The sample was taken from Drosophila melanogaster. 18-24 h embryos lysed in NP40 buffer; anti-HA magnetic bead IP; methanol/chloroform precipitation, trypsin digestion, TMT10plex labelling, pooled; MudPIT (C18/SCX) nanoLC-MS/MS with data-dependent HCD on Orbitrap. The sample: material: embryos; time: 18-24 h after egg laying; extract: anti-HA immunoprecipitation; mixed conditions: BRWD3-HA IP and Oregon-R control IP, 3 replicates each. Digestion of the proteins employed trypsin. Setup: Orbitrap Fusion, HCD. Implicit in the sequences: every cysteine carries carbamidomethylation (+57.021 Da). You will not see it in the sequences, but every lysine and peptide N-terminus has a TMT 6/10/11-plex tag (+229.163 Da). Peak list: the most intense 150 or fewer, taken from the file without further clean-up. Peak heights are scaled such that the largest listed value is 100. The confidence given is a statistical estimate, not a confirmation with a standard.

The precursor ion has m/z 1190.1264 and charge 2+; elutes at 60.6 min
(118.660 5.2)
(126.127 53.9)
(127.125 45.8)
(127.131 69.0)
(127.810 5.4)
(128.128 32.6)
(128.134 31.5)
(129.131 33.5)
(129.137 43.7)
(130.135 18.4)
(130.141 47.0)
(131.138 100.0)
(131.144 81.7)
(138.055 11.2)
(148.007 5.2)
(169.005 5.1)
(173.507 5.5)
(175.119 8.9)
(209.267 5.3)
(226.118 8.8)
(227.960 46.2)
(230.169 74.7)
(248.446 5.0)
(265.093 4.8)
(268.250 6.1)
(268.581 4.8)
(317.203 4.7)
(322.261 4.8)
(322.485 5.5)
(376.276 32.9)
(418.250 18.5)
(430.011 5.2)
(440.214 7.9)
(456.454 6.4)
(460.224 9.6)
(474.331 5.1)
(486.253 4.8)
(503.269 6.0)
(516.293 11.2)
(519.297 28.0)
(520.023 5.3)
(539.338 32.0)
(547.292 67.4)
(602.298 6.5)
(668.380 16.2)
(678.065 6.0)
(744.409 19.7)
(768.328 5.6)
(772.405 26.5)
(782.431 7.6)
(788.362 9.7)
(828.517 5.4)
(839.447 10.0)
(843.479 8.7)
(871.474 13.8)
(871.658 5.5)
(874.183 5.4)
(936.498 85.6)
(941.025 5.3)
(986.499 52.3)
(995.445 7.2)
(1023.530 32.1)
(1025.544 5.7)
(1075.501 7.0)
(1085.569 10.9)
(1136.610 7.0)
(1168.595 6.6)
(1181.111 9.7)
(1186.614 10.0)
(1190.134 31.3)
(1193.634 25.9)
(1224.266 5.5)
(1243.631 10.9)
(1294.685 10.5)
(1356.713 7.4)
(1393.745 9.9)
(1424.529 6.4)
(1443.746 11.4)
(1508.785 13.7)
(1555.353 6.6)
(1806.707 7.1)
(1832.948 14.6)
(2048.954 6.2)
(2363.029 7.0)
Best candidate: STEPQVDVTGLSPGNEYK
Confidence in the match: almost certain
Modified residues: only the fixed ones; Elemental formula: C98[13C]8H169N23[15N]2O36; Calculated mass: 2378.2371 Da; Precursor mass error: +0.5 ppm; From protein: Bent, isoform F (bt, D1YSG0); Location: 4832-4849; Species: Drosophila melanogaster; Measured neutral mass: 2378.238 Da; Order taken from the database: P4-Q5
Labelled peaks:
ion	m/z
tag reporter	126.127
tag reporter	127.125
tag reporter	127.131
tag reporter	128.128
tag reporter	128.134
tag reporter	129.131
tag reporter	129.137
tag reporter	130.135
tag reporter	130.141
tag reporter	131.138
tag reporter	131.144
PQ internal	226.118
whole tag	230.169
b(1)	317.203
y(1)	376.276
b(2)	418.250
PQVD internal	440.214
a(3)	519.297
y(2)	539.338
b(3)	547.292
y(3)	668.380
a(5)	744.409
b(5)	772.405
y(4)	782.431
y(5)	839.447
a(6)	843.479
b(6)	871.474
y(6)	936.498
b(7)	986.499
y(7)	1023.530
b(8)	1085.569
y(8)	1136.610
b(9)-H2O	1168.595
precursor-H2O^2	1181.111
b(9)	1186.614
y(9)	1193.634
b(10)	1243.631
y(10)	1294.685
b(11)	1356.713
y(11)	1393.745
b(12)	1443.746
y(12)	1508.785
y(15)	1832.948